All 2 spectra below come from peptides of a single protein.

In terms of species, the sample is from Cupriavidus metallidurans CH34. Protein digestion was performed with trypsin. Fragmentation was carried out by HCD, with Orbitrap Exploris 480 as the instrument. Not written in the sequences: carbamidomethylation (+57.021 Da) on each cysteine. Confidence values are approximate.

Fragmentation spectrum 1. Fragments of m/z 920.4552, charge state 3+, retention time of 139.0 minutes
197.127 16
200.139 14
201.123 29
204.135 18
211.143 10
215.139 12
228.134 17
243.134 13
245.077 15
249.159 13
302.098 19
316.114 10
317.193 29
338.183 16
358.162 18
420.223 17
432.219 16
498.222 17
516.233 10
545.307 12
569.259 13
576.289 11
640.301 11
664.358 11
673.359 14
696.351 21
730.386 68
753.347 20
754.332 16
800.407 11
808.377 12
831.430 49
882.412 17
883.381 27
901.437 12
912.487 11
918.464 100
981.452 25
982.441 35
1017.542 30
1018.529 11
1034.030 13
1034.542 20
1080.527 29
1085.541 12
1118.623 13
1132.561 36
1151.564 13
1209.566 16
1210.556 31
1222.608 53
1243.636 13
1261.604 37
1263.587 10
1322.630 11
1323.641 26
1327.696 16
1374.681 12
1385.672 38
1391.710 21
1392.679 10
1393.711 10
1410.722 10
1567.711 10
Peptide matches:
1. ADDATLALAHTAAYIEDVSTGQLDAAR: 0.99
Peaks accounted for: 317.19: y3+, 432.22: y4+, 545.31: y5+, 673.36: y6+, 730.39: y7+, 831.43: y8+, 918.46: y9+, 1017.54: y10+, 1132.56: y11+, 1261.60: y12+, 1374.68: y13+, 302.10: b3+, 1080.53: b11+, 1151.56: b12+, 576.29: b12++, 1222.61: b13+, 1385.67: b14+, 901.44: y9-NH3+, 882.41: y17-NH3++, 569.26: b6-H2O+, 640.30: b7-H2O+, 197.13: internal TL-H2O, 215.14: internal TL, 243.13: internal IE, 245.08: internal ED, 358.16: internal IED
Likely interfering peptide: SLADELEVVEGMQFDR/2 at m/z 919.43, with 201.12: b2+, 516.23: b5+, 981.45: y8+, 1085.54: b10+, 1209.57: y10+

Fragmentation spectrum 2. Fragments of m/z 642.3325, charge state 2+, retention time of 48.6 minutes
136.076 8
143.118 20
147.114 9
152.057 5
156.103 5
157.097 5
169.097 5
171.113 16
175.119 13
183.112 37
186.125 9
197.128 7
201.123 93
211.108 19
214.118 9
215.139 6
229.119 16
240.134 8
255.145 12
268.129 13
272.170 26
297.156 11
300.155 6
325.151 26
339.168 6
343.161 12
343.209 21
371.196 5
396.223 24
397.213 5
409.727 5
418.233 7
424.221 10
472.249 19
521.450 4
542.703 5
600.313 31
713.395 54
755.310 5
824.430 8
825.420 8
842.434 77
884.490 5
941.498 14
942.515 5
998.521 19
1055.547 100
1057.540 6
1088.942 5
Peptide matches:
1. EVGGVELQEAPR: 0.99
Peaks accounted for: 175.12: y1+, 272.17: y2+, 343.21: y3+, 472.25: y4+, 600.31: y5+, 713.40: y6+, 842.43: y7+, 941.50: y8+, 998.52: y9+, 1055.55: y10+, 229.12: b2+, 343.16: b4+, 255.15: y2-NH3+, 824.43: y7-H2O+, 825.42: y7-NH3+, 211.11: b2-H2O+, 268.13: b3-H2O+, 325.15: b4-H2O+, 424.22: b5-H2O+, 201.12: a2+, 157.10: internal VG, 169.10: internal AP, 214.12: internal VGG

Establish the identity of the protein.
Histone deacetylase superfamily (Rmet_1201, Q1LP39).

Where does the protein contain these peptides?
EVGGVELQEAPR (50-61), ADDATLALAHTAAYIEDVSTGQLDAAR (62-88).

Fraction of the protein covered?
39 of its 323 residues (12%).